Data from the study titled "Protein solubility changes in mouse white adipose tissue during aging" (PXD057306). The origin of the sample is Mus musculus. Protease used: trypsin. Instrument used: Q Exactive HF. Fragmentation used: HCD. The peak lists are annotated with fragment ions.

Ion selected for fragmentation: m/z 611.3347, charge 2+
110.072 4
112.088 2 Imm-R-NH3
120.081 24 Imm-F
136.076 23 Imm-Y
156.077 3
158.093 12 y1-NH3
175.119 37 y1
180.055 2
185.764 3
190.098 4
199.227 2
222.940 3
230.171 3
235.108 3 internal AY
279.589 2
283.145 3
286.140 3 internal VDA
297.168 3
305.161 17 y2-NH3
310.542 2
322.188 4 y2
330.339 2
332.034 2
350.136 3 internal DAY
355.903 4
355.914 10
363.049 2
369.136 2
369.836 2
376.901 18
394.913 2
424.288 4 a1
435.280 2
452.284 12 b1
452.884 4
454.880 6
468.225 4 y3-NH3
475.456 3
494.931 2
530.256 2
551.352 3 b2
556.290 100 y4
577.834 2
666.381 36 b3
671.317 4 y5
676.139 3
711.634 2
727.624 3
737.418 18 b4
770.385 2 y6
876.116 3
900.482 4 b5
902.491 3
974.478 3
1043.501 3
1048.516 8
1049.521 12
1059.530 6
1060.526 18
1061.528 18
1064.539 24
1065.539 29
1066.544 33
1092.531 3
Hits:
1. [TMTpro]-FVDAYFR (prob. 99%)
Mods: a TMTpro tag on the N-terminus; Molecular formula: C53[13C]7H85N11[15N]2O14; Monoisotopic mass: 1220.6514 Da; Matched intensity: 53%; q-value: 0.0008; Species: Mus musculus; Precursor neutral mass: 1220.655 Da; Residues the ladder does not order: none